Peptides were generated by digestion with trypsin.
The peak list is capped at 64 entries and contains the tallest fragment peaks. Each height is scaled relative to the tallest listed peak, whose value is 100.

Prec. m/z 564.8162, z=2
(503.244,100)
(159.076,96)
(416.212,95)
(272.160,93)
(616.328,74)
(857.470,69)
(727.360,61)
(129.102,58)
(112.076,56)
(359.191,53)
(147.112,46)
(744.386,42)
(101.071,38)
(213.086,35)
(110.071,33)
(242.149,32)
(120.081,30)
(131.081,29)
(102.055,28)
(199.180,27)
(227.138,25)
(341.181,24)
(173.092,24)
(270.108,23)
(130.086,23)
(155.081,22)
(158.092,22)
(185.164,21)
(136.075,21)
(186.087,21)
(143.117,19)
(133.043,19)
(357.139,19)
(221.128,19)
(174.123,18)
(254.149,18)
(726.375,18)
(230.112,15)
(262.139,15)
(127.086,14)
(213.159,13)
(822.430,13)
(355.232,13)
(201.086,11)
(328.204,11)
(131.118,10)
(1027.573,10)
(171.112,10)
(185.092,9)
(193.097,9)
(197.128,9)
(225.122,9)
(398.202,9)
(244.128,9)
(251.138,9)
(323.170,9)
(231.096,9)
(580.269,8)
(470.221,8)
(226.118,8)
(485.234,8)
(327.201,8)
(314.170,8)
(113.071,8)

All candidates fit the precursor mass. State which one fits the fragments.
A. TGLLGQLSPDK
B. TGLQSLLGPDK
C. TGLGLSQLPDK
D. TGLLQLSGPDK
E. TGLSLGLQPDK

D fits best.

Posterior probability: 99%
Peak identities: 101.071 (imm. Q) | 127.086 (internal GP-CO) | 129.102 (y1-H2O) | 130.086 (y1-NH3) | 131.081 (a2) | 143.117 (internal GL-CO) | 147.112 (y1) | 155.081 (internal GP) | 159.076 (b2) | 171.112 (internal GL) | 185.092 (internal PD-CO) | 213.086 (internal PD) | 242.149 (internal LQ) | 244.128 (y2-H2O) | 254.149 (b3-H2O) | 262.139 (y2) | 270.108 (internal GPD) | 272.160 (b3) | 341.181 (y3-H2O) | 355.232 (internal LLQ) | 357.139 (internal SGPD) | 359.191 (y3) | 398.202 (y4-H2O) | 416.212 (y4) | 485.234 (y5-H2O) | 503.244 (y5) | 616.328 (y6) | 726.375 (y7-H2O) | 727.360 (y7-NH3) | 744.386 (y7) | 857.470 (y8) | 1027.573 (y10)